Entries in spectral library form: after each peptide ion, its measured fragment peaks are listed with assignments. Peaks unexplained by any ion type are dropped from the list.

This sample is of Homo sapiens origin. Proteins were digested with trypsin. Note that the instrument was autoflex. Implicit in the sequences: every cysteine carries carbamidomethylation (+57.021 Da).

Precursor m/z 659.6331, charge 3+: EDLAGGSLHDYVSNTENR
[
  227.063/57 [b2-H2O+]
  245.075/56 [b2+]
  330.165/56 [a3+]
  352.155/47 [y6-NH3++]
  411.187/57 [b4-H2O+]
  616.267/39 [y5-NH3+]
  633.289/78 [y5+]
  674.307/37 [y11++]
  720.326/271 [y6+]
  746.331/65 [y13++]
  774.850/1000 [y14++]
  801.853/40 [y15-NH3++]
  810.369/772 [y15++]
  819.387/121 [y7+]
  866.922/87 [y16++]
  924.427/34 [y17++]
  977.417/50 [b10-H2O+]
]
Confidence: 0.99